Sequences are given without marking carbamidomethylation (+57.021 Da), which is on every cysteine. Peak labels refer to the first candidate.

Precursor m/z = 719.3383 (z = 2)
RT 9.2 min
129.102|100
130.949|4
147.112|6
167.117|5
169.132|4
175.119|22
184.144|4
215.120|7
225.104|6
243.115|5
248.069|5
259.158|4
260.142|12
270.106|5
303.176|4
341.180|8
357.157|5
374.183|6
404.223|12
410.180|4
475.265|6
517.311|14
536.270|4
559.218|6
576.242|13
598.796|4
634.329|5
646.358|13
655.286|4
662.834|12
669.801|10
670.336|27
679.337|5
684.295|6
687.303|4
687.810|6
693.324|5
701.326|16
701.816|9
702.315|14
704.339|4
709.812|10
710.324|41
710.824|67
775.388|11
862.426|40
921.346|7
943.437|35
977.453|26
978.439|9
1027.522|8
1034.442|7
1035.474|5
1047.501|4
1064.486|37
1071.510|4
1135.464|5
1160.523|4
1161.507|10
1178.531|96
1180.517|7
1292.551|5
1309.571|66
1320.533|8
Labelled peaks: 175.119 = y1 | 243.115 = b2-NH3 | 260.142 = b2 | 303.176 = y2 | 357.157 = b3-NH3 | 374.183 = b3 | 404.223 = y3 | 517.311 = y4 | 559.218 = b5-NH3 | 576.242 = b5 | 646.358 = y5 | 655.286 = y11^2+ | 710.324 = p-H2O^2+ | 710.824 = p-NH3^2+ | 775.388 = y6 | 862.426 = y7 | 921.346 = b8 | 977.453 = y8 | 1034.442 = b9 | 1064.486 = y9 | 1160.523 = y10-H2O | 1161.507 = y10-NH3 | 1178.531 = y10 | 1292.551 = y11-NH3 | 1309.571 = y11
Peptide call: KMNSDSEELTQR
Chance of being right: 99%
Theoretical neutral mass: 1436.6566 Da | Error: +3.8 ppm | Explained intensity: 58% | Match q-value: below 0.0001 | Source protein: Utrophin (Utrn, E9Q6R7) | Species: Mus musculus | Observed mass: 1436.662 Da | Residues whose order the peaks leave open: none

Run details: Organism(s): Mus musculus. The protease here was trypsin. Acquisition details: instrument Orbitrap Exploris 480, fragmentation HCD.